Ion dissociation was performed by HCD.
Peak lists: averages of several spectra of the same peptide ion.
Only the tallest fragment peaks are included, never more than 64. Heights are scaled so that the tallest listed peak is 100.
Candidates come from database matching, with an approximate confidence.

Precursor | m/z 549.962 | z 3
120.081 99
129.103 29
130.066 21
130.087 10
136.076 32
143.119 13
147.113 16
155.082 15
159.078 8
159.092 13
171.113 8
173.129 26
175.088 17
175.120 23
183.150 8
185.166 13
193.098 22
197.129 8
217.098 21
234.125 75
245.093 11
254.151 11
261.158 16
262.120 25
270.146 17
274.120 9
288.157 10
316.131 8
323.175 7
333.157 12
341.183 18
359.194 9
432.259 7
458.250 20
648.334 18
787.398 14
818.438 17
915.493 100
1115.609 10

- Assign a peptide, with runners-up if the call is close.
  NFASLSLPGLSEERK
Estimated probability: 99%

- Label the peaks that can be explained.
  915.493 (y8); 120.081 (imm(F)); 234.125 (a2); 129.103 (y1-H2O); 262.120 (b2); 458.250 (y8(2+)); 648.334 (y5); 818.438 (y7); 270.146 (int(SLS-H2O)); 147.113 (y1); 155.082 (int(PG)); 143.119 (int(GL-CO)); 333.157 (b3); 245.093 (b2-NH3); 288.157 (int(SLS)); 130.087 (y1-NH3); 1115.609 (y10); 359.194 (int(ASLS)); 159.078 (int(AS)); 171.113 (int(GL)); 316.131 (b3-NH3); 432.259 (y3)

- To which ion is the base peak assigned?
  m/z 915.493 is assigned as y8, that is, the last 8 residues (PGLSEERK), charge 1+.

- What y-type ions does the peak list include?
  y1, y3, y5, y7, y8 and y10.

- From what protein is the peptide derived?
  Exopolyphosphatase (ppx, P0AFL6), residues 254 to 268.

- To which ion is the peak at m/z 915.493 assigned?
  m/z 915.493 is due to y8, that is, the last 8 residues (PGLSEERK), charge 1+.